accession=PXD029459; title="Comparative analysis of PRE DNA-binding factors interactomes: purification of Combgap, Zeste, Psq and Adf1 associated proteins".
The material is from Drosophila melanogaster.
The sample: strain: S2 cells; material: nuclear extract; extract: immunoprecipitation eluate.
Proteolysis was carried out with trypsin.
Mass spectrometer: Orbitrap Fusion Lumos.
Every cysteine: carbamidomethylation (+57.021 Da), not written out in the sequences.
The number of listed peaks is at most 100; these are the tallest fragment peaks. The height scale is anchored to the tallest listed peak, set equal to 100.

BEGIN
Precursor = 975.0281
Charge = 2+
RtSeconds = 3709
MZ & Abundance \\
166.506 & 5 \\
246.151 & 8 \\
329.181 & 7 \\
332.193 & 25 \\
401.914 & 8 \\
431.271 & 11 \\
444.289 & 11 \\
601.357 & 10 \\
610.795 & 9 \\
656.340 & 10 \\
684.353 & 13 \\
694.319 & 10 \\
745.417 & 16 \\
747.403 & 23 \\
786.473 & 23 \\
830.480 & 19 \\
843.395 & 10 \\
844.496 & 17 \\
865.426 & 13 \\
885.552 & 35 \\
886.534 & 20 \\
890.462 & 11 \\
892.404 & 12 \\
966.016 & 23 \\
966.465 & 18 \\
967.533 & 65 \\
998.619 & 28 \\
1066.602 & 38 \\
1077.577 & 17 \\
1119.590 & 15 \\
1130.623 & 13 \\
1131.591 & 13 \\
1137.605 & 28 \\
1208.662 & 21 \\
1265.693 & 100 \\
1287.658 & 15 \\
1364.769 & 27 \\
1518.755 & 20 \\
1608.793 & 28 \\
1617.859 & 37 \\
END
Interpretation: GLGLDEVGAAVHSAAGLVGQK (confidence 90%)
Modified residues: none
Share of listed intensity explained: 52%
Cleavages seen: 9 of 20
Protein match: RuvB-like helicase 1 (pont, Q9VH07)
Organism: Drosophila melanogaster
Residues the ladder does not order: G1-D5, S13-A15, G16-V18, G19-K21
Fragment ions: 332.193 y3 | 601.357 y6 | 684.353 b7 | 747.403 y16 2+ | 830.480 y9 | 865.426 b10-H2O | 966.016 parent-H2O 2+ | 967.533 y10 | 1066.602 y11 | 1119.590 b12 | 1208.662 y13 | 1265.693 y14 | 1364.769 y15 | 1617.859 b18